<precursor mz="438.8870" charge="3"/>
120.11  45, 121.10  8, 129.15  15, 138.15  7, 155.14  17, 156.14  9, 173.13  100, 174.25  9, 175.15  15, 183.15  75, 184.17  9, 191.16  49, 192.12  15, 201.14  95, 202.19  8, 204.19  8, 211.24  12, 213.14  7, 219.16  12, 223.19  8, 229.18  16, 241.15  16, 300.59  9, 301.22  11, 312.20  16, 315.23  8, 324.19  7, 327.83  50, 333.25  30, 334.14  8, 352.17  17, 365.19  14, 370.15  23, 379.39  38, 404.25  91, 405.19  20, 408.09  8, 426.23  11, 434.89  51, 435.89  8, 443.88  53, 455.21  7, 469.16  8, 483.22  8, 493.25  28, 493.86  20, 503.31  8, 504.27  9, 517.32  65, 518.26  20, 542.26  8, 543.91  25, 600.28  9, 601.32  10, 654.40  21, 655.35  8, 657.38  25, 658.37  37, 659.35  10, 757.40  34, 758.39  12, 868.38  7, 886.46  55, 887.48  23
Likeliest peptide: EVTVECHIAGTR (prob. 99%)
Species: Mus musculus; Observed mass: 1313.639 Da; Residues the ladder does not order: E1-V2, G10-T11
Marked peaks:
201.14  a2
404.25  y4
517.32  y5
886.46  y8
443.88  y8++
327.83  y6++
379.39  y7++
757.40  y7
333.25  y3
493.25  y9++
543.91  y10++
887.48  y8 iso1
654.40  y6
405.19  y4 iso1
518.26  y5 iso1
312.20  b3-H2O
229.18  b2
175.15  y1
758.39  y7 iso1
219.16  y6+++
315.23  y3-H2O
655.35  y6 iso1
868.38  y8-H2O

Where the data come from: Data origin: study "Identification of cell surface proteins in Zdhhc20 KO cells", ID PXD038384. The sample under study is from Mus musculus. Recorded for this sample: material: pancreatic cancer cells; genotype: wild type (parental); extract: cell surface biotinylation enrichment. Digestion was done with trypsin. The mass spectrometer used was Orbitrap Fusion Lumos, with HCD as the fragmentation method. Fragment m/z values are accurate only to about 0.5.